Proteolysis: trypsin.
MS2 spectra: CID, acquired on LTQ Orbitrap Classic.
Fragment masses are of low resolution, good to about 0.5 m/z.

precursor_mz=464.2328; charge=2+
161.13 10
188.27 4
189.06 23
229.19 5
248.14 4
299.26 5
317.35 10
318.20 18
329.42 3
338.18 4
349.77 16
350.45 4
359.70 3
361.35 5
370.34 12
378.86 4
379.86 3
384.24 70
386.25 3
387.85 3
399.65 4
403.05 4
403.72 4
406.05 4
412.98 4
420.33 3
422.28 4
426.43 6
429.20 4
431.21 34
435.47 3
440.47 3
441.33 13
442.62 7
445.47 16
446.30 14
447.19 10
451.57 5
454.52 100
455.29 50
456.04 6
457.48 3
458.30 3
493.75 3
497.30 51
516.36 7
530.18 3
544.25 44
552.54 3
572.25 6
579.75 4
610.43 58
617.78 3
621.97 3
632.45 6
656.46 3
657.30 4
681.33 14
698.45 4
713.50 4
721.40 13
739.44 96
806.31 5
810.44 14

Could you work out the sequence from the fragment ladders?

The 2+ precursor at m/z 464.2328 corresponds to a neutral mass of 926.451 Da.

y series, reading in from the C-terminus, initial value water plus a proton (19.018):
y(n) 384.24: +365.22 = residues left unassigned
y(n) 497.30: +113.06 = L/I
y(n) 610.43: +113.13 = L/I
y(n) 739.44: +129.01 = E
Gap from the last y ion to MH+: 188.02 = possibly G + M, or S + T

b series | from N-terminus | start H+ (1.007):
b2 189.06: +188.05 = possibly G + M, or S + T
b3 318.20: +129.14 = E
b4 431.21: +113.01 = L/I
b5 544.25: +113.04 = L/I
b6 681.33: +137.08 = H
b7 810.44: +129.11 = E
From the final b ion to the whole peptide (MH+ minus water): 99.01 = V

Reading, N- to C-terminus: <gap 188.05>ELLHEV (unresolved stretches are given as masses). L stands for leucine or isoleucine, which have the same mass.

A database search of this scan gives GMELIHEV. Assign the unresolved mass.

188.05 = GM (calculated 188.062)
Calculated mass 926.453 Da; observed 926.451 Da.

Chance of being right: 99%
Assigned peaks: 161.13 = a2, 189.06 = b2, 229.19 = y2-18, 318.20 = b3, 370.34 = y6^2, 384.24 = y3, 431.21 = b4, 497.30 = y4, 544.25 = b5, 610.43 = y5, 681.33 = b6, 721.40 = y6-18, 739.44 = y6, 810.44 = b7